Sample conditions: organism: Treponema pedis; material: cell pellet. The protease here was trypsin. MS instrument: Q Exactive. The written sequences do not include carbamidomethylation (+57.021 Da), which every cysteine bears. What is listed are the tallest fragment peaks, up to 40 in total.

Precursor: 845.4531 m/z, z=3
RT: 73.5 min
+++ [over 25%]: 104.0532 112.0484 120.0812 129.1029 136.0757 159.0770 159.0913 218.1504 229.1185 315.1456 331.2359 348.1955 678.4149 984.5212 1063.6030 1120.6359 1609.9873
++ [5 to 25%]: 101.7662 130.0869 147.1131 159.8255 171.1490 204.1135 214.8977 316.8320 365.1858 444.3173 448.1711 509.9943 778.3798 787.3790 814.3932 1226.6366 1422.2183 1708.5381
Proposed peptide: VVWQTAELGMIDAGGGGTIAYIIAK (fairly confident)
Intensity explained: 66%; Bond coverage: 9 of 24; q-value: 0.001; Source protein: M18 family aminopeptidase (TPE_1815, S6A8R5); Position in protein: 405-429; Neutral mass: 2533.337 Da; Residues whose order the peaks leave open: V1-E7, L8-G9, M10-A13, G15-I19, A20-Y21
Ions assigned:
| m/z | ion |
|---|---|
| 104.0532 | imm. M |
| 129.1029 | y1-H2O |
| 130.0869 | y1-NH3 |
| 136.0757 | imm. Y |
| 147.1131 | y1 |
| 159.0770 | internal-GT |
| 159.0913 | imm. W |
| 171.1490 | a2 |
| 218.1504 | y2 |
| 229.1185 | internal-ID |
| 315.1456 | internal-WQ |
| 331.2359 | y3 |
| 444.3173 | y4 |
| 678.4149 | y6 |
| 814.3932 | b7 |
| 984.5212 | b9 |
| 1063.6030 | y11 |
| 1120.6359 | y12 |